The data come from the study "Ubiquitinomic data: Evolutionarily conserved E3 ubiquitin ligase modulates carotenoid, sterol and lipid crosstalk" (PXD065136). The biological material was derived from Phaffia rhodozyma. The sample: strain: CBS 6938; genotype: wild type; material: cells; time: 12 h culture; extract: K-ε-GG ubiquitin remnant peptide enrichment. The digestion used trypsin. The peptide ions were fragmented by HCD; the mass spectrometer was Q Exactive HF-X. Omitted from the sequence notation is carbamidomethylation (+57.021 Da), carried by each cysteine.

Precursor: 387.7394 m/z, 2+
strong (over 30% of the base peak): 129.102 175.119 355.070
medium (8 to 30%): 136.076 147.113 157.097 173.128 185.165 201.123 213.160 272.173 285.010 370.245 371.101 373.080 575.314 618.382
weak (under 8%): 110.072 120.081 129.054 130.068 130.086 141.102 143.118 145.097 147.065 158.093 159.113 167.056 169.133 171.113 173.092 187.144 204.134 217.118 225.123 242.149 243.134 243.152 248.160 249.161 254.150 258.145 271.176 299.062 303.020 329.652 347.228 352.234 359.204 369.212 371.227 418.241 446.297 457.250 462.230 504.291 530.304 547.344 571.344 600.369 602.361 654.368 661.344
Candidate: GVATVVTK
Match confidence: 0.99
Alternative assignments: none
Modifications: none; Elemental formula: C34H63N9O11; Calculated mass: 773.4647 Da; Mass error: -0.6 ppm; Matched intensity: 18%; Protein's organism: Phaffia rhodozyma
Peaks accounted for:
129.102 a2
130.086 y1-NH3
147.113 y1
157.097 b2
248.160 y2
347.228 y3
446.297 y4
547.344 y5
600.369 y6-H2O
618.382 y6